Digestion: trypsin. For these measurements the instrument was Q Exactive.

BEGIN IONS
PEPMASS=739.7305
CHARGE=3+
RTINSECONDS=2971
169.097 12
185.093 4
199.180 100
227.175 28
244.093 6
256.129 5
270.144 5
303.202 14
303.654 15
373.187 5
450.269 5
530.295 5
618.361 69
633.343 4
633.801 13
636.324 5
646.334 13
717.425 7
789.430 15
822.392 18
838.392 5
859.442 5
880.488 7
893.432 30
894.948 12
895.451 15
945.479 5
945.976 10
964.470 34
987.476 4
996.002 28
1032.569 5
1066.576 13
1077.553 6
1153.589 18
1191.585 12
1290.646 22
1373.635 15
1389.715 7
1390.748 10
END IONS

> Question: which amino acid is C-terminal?
Lysine, i.e. K.

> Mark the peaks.
303.202 (y3 +GVK), 450.269 (y4 +F), 618.361 (y6 +PA), 717.425 (y7 +V), 880.488 (y8 +Y), 1066.576 (y9 +W), 1153.589 (y10 +S), 1290.646 (y11 +H), 1389.715 (y12 +V), 859.442 (y15(2+) +NDV), 894.948 (y16(2+) +A), 945.479 (y17(2+) +T), 996.002 (y18(2+) +T), 227.175 (b2 +II), 987.476 (y18-NH3(2+)), 199.180 (a2), 169.097 (int(PA)), 373.187 (int(PAFG)), 895.451 (y16(2+) isotope), 945.976 (y17(2+) isotope)

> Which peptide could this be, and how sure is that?
IITTANDVVHSWYVPAFGVK [very strong]

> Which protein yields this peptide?
Cytochrome c oxidase subunit 2 (coxB, A0A2S8J657, Burkholderia cepacia), residues 203 to 222 (other genes whose proteins hold it: 12).